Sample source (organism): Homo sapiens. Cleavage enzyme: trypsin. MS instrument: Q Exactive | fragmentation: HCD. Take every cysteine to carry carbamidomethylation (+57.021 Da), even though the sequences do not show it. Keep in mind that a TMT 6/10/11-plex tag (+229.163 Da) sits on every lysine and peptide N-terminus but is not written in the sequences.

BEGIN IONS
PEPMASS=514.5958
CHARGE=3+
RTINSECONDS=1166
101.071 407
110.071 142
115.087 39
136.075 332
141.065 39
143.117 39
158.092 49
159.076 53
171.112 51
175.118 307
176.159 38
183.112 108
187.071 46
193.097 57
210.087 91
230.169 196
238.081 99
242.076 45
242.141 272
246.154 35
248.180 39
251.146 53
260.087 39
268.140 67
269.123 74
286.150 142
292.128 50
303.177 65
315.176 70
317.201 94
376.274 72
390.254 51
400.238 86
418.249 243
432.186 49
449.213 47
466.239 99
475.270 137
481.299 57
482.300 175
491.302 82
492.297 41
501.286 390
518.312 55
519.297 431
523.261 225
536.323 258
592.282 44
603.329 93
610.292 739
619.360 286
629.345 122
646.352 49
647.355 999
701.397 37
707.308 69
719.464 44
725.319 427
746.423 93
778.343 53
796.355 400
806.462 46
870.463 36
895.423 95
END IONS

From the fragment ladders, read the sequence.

Precursor m/z = 514.5958, charge = 3+, neutral mass = 1540.766 Da.

y series from the C-terminal end, starting value H2O + H+ (19.018):
y1 175.118: +156.100 = R
y2 303.177: +128.059 = Q
y3 466.239: +163.062 = Y
y4 523.261: +57.022 = G
y5 610.292: +87.031 = S
y6 725.319: +115.027 = D
y7 796.355: +71.036 = A
y8 895.423: +99.068 = V
The gap from the last y ion to the whole peptide (MH+) is 646.35, which corresponds to a gap that this step does not resolve

With a proton (1.007) as the starting point, the b ladder from the N-terminus reads:
b1 317.201: +316.194 = S with the terminal +229.16
b2 418.249: +101.048 = T
b3 519.297: +101.048 = T
b4 647.355: +128.058 = Q
b5 746.423: +99.068 = V

Match: STTQVADSGYQR, calculated mass 1540.768 Da.

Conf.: 99%
Fragment assignments: imm(Q) at 101.071 | imm(Y) at 136.075 | internal-VA-28 at 143.117 | y1-17 at 158.092 | internal-AD-28 at 159.076 | internal-VA at 171.112 | y1 at 175.118 | internal-AD at 187.071 | cleaved tag at 230.169 | internal-DSG-18 at 242.076 | internal-DSG at 260.087 | y2-17 at 286.150 | internal-YQ at 292.128 | y2 at 303.177 | b1 at 317.201 | a2 at 390.254 | b2-18 at 400.238 | b2 at 418.249 | y3-17 at 449.213 | y3 at 466.239 | a3 at 491.302 | b3-18 at 501.286 | b3 at 519.297 | y4 at 523.261 | y5-18 at 592.282 | y5 at 610.292 | a4 at 619.360 | b4-18 at 629.345 | b4 at 647.355 | y6-18 at 707.308 | y6 at 725.319 | b5 at 746.423 | y7-18 at 778.343 | y7 at 796.355 | y8 at 895.423